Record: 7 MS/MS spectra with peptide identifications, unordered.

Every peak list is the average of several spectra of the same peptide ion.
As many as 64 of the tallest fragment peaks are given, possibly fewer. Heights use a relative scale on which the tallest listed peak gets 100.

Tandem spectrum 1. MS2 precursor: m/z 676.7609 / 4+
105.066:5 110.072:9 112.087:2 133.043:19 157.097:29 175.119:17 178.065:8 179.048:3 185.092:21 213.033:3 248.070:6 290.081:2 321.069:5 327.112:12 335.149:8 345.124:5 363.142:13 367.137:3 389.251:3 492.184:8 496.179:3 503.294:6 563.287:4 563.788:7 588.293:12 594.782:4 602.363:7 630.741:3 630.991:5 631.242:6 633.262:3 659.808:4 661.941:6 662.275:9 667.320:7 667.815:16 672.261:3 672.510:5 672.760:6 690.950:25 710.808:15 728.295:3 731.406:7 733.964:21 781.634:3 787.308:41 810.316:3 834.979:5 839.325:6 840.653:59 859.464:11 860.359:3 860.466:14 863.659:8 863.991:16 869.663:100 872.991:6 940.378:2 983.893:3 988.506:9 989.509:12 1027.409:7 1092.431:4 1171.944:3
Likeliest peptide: PSC[Carbamidomethyl]C[Carbamidomethyl]ESSC[Carbamidomethyl]C[Carbamidomethyl]RPC[Carbamidomethyl]C[Carbamidomethyl]C[Carbamidomethyl]VRPVC[Carbamidomethyl]GR (99%)
Mods: carbamidomethylation on C3, carbamidomethylation on C4, carbamidomethylation on C8, carbamidomethylation on C9, carbamidomethylation on C12, carbamidomethylation on C13, carbamidomethylation on C14 and carbamidomethylation on C19
Fragment assignments: Imm-R-NH3 (112.09) | Imm-C(cam) (133.04) | a2 (157.10) | y1 (175.12) | b2 (185.09) | internal SC[Carbamidomethyl] (248.07) | internal C[Carbamidomethyl]E (290.08) | internal C[Carbamidomethyl]C[Carbamidomethyl] (321.07) | b3-H2O (327.11) | b3 (345.12) | y5 (588.29) | y19 4+ (630.74) | y19 4+ M+1 (630.99) | y19 4+ M+2 (631.24) | y15 3+ (661.94) | y10 2+ (662.28) | precursor-H2O 4+ (672.26) | precursor-NH3 4+ (672.51) | precursor-NH3 4+ M+1 (672.76) | y16 3+ (690.95) | y11 2+ (710.81) | y17 3+ (733.96) | y18 3+ (787.31) | y19 3+ (840.65) | y13-NH3 2+ (860.36) | y20 3+ (869.66) | y14-NH3 2+ (940.38) | y15-NH3 2+ (983.89) | y16-NH3 2+ (1027.41) | y18-NH3 2+ (1171.94)

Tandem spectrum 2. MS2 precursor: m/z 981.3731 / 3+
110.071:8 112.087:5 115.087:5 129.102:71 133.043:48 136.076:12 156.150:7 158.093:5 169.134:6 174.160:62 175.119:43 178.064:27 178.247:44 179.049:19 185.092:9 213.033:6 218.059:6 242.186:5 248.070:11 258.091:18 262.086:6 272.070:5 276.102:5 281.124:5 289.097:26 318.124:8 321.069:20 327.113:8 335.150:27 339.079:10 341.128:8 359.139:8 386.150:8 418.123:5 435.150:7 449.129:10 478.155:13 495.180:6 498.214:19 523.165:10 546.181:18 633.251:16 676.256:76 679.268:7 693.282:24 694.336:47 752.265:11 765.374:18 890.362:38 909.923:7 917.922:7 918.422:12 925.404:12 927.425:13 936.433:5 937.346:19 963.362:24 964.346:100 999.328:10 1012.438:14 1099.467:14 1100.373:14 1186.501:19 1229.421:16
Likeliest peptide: QPTC[Carbamidomethyl]C[Carbamidomethyl]GQTSC[Carbamidomethyl]GSSC[Carbamidomethyl]GQSSSC[Carbamidomethyl]APVYC[Carbamidomethyl]R (90%)
Mods: carbamidomethylation on C4, carbamidomethylation on C5, carbamidomethylation on C10, carbamidomethylation on C14, carbamidomethylation on C20 and carbamidomethylation on C25; Protein: Keratin-associated protein 9-8 (KRTAP9-8, Q9BYQ0); Location: 77-102
Fragment assignments: Imm-R-NH3 (112.09) | Imm-C(cam) (133.04) | Imm-Y (136.08) | y1-NH3 (158.09) | y1 (175.12) | y2-NH3 (318.12) | y2 (335.15) | internal PTC[Carbamidomethyl]-H2O (341.13) | internal PTC[Carbamidomethyl] (359.14) | y3 (498.21) | y5 (694.34) | y6 (765.37) | y7 (925.40) | y8 (1012.44) | y9 (1099.47) | y10 (1186.50)

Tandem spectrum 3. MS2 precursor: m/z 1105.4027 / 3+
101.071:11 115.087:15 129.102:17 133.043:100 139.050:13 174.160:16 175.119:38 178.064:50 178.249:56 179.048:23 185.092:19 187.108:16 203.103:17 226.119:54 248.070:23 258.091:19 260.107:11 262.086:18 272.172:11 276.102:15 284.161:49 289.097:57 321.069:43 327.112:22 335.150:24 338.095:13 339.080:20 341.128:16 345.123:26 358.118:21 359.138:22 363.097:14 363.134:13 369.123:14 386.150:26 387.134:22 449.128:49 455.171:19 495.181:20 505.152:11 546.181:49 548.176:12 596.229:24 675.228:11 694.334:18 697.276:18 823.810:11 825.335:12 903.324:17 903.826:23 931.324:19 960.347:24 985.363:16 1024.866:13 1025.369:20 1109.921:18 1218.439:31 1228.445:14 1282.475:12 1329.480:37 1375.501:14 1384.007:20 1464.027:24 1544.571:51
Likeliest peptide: SDQGC[Carbamidomethyl]SQDLC[Carbamidomethyl]QETC[Carbamidomethyl]C[Carbamidomethyl]RPSC[Carbamidomethyl]C[Carbamidomethyl]QTTC[Carbamidomethyl]C[Carbamidomethyl]R (90%)
Mods: carbamidomethylation on C5, carbamidomethylation on C10, carbamidomethylation on C14, carbamidomethylation on C15, carbamidomethylation on C19, carbamidomethylation on C20, carbamidomethylation on C24 and carbamidomethylation on C25; Protein: Keratin-associated protein 4-7 (KRTAP4-7, Q9BYR0); Location: 11-36
Fragment assignments: Imm-Q (101.07) | Imm-C(cam) (133.04) | y1 (175.12) | y2 (335.15) | y3 (495.18) | b5 (548.18) | y4 (596.23) | y5 (697.28) | y6 (825.34) | y13 2+ (903.32) | y13 2+ M+1 (903.83) | y7 (985.36) | y10 (1329.48) | y21-NH3 2+ (1375.50) | y21 2+ (1384.01) | y22 2+ (1464.03)

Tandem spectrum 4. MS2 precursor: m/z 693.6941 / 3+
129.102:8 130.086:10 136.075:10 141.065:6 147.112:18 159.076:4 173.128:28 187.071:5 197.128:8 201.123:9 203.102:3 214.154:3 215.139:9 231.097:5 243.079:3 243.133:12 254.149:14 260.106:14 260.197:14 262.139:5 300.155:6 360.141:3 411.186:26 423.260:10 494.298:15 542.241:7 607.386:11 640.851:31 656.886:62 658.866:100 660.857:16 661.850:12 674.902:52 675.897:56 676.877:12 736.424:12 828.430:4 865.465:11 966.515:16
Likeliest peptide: DLEMQIENLKEELAYLK (90%)
Mods: none; Protein: Keratin, type I cytoskeletal 17 (KRT17, Q04695); Location: 203-219
Fragment assignments: y1-H2O (129.10) | y1-NH3 (130.09) | Imm-Y (136.08) | y1 (147.11) | a2 (201.12) | y2 (260.20) | y3 (423.26) | y4 (494.30) | y5 (607.39) | y6 (736.42) | y7 (865.47)

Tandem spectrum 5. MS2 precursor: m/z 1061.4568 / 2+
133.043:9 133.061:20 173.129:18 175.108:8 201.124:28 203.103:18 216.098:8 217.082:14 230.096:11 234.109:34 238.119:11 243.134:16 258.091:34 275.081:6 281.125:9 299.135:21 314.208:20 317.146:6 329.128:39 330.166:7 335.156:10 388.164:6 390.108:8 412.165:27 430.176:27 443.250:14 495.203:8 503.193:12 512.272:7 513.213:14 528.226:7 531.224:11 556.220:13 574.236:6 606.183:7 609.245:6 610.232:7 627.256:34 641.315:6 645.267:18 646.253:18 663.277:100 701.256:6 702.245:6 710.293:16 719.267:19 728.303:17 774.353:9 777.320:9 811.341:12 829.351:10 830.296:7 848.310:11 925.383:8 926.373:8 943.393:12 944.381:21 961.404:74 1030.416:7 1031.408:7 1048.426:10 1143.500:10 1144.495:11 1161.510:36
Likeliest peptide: SLLESEDC[Carbamidomethyl]NLPSNPC[Carbamidomethyl]ATTN (99%)
Mods: carbamidomethylation on C8 and carbamidomethylation on C15; Protein: Keratin, type I cuticular Ha1 (KRT31, Q15323); Location: 358-376
Fragment assignments: Imm-C(cam) (133.04) | y1 (133.06) | a2 (173.13) | internal TT-CO (175.11) | b2 (201.12) | internal TT (203.10) | y2-H2O (216.10) | y2-NH3 (217.08) | internal PC[Carbamidomethyl]-CO (230.10) | y2 (234.11) | internal LE (243.13) | internal PC[Carbamidomethyl] (258.09) | internal C[Carbamidomethyl]N (275.08) | internal PSN-H2O (281.13) | internal PSN (299.14) | b3 (314.21) | y3-H2O (317.15) | internal PC[Carbamidomethyl]A (329.13) | internal LES (330.17) | y3 (335.16) | internal C[Carbamidomethyl]NL (388.16) | internal DC[Carbamidomethyl]N (390.11) | internal PC[Carbamidomethyl]AT (430.18) | b4 (443.25) | internal DC[Carbamidomethyl]NL (503.19) | b5-H2O (512.27) | internal PC[Carbamidomethyl]ATT (531.22) | internal PSNPC[Carbamidomethyl] (556.22) | internal PSNPC[Carbamidomethyl]A (627.26) | b6-H2O (641.32) | y6-H2O (645.27) | y6-NH3 (646.25) | y6 (663.28) | b7 (774.35) | y7 (777.32) | y9-H2O (943.39) | y9-NH3 (944.38) | y9 (961.40) | b9-H2O (1030.42) | b9-NH3 (1031.41) | b9 (1048.43) | b10-H2O (1143.50) | b10-H2O M+1 (1144.50) | b10 (1161.51)

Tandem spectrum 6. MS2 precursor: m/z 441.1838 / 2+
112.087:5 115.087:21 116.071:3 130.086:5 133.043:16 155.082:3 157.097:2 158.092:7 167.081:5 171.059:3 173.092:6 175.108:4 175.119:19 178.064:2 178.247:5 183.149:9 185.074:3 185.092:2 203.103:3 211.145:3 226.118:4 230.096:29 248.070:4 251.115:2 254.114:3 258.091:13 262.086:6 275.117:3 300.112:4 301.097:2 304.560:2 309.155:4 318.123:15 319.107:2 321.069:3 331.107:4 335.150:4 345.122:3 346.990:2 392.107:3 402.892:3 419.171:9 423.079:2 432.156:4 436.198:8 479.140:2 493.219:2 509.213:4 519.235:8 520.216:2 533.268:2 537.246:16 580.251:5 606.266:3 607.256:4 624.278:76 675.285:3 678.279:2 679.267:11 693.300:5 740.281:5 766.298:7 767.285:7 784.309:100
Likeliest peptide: PC[Carbamidomethyl]STTC[Carbamidomethyl]R (99%)
Mods: carbamidomethylation on C2 and carbamidomethylation on C6
Fragment assignments: Imm-R-NH3 (112.09) | Imm-C(cam) (133.04) | y1-NH3 (158.09) | internal TT-CO (175.11) | y1 (175.12) | internal TT-H2O (185.09) | internal TT (203.10) | a2 (230.10) | internal C[Carbamidomethyl]S (248.07) | b2 (258.09) | internal TC[Carbamidomethyl] (262.09) | y2-NH3 (318.12) | y2 (335.15) | b3 (345.12) | y3-NH3 (419.17) | y3 (436.20) | y4-H2O (519.24) | y4-NH3 (520.22) | y4 (537.25) | y5-H2O (606.27) | y5-NH3 (607.26) | y5 (624.28) | y6-H2O (766.30) | y6-NH3 (767.29) | y6 (784.31)

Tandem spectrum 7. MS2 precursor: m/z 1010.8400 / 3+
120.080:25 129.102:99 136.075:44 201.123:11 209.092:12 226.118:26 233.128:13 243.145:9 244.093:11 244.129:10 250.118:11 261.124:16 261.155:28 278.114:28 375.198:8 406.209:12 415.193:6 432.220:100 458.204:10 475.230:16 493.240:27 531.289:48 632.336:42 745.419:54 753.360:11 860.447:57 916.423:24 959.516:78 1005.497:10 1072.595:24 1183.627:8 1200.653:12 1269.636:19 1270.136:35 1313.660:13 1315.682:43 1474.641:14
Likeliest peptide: KNYSPYYNTIDDLKDQIVDLTVGNNK (99%)
Mods: none; Protein: Keratin, type I cytoskeletal 9 (KRT9, P35527); Location: 199-224
Fragment assignments: y1-H2O (129.10) | Imm-Y (136.08) | internal TV (201.12) | b2-NH3 (226.12) | internal PY-CO (233.13) | b2 (243.15) | internal DQ (244.09) | y2-NH3 (244.13) | internal NY-CO (250.12) | internal PY (261.12) | y2 (261.16) | internal NY (278.11) | y3 (375.20) | b3 (406.21) | y4-NH3 (415.19) | y4 (432.22) | b4-H2O (475.23) | b4 (493.24) | y5 (531.29) | y6 (632.34) | y7 (745.42) | b6 (753.36) | y8 (860.45) | b7 (916.42) | y9 (959.52) | y10 (1072.60) | y11-NH3 (1183.63) | y11 (1200.65) | y22 2+ (1269.64) | y22 2+ M+1 (1270.14) | y12 (1315.68) | b12 (1474.64)

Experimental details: Species of origin: Homo sapiens. The fragments were produced by HCD.